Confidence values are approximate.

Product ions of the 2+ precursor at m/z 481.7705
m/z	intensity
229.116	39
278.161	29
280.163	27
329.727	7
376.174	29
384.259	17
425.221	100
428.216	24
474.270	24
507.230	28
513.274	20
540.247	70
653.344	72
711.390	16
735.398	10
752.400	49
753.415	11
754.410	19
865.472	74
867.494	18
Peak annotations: 425.221 -> y3, 540.247 -> y4, 752.400 -> y6, 229.116 -> int LD
Interpretation: PIVLDFMK, probability 99%
Modified residues: none; Elemental formula: C46H75N9O11S; Precursor mass error: -4.4 ppm; Cleavages seen: 3 of 7; Protein: Sperm acrosome-associated protein 9 (Spaca9, Q7TPM5); Position in protein: 142-149; Species: Mus musculus

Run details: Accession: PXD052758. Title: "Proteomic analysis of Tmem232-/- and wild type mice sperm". The sample derives from Mus musculus. Sample conditions: material: sperm from caudal epididymis; time: 8 weeks old; multiplexed genotypes: Tmem232 knockout and wild type. Enzyme used for proteolysis: trypsin. Acquisition was done on timsTOF Pro. These are deconvoluted peaks, so an ion of higher charge, the precursor included, can appear at its 1+ m/z.